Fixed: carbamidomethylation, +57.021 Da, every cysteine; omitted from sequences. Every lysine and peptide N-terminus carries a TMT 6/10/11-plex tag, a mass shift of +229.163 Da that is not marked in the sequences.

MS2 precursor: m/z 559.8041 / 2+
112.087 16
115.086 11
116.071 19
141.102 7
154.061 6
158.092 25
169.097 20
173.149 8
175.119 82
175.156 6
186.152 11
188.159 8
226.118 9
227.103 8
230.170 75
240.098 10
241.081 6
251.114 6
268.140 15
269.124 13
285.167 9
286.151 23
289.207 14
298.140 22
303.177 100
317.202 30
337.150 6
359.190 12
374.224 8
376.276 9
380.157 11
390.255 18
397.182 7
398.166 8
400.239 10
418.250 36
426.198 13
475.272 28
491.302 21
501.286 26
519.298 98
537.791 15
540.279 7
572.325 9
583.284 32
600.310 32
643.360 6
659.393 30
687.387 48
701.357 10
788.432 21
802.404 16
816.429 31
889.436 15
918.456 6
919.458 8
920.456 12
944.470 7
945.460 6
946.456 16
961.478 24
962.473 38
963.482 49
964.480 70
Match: STTPAEQR, probability 0.99
Modifications: only the fixed ones | Formula: C43[13C]4H80N13[15N]O17 | Mass error: +0.5 ppm | Cleavages seen: 6 of 7 | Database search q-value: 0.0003
Interpreted peaks: y1 at 175.119; y2 at 303.177; y5 at 600.310; y6 at 701.357; y7 at 802.404; b1 at 317.202; b2 at 418.250; b3 at 519.298; b5 at 687.387; b6 at 816.429; y1-NH3 at 158.092; y2-H2O at 285.167; y2-NH3 at 286.151; y5-NH3 at 583.284; b2-H2O at 400.239; b3-H2O at 501.286; a1 at 289.207; a2 at 390.255; a3 at 491.302; a5 at 659.393; a6 at 788.432; int PA-CO at 141.102; int PA at 169.097; int PAE at 298.140; int PAEQ at 426.198; imm R-NH3 at 112.087; whole tag at 230.170

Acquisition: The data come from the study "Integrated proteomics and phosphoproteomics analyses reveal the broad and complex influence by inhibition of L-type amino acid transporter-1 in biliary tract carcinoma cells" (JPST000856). Species sampled: Homo sapiens. Recorded for this sample: strain: HuCCT1; material: biliary tract cancer cells; extract: whole proteome. Cleaved with trypsin. Spectrometer: Q Exactive.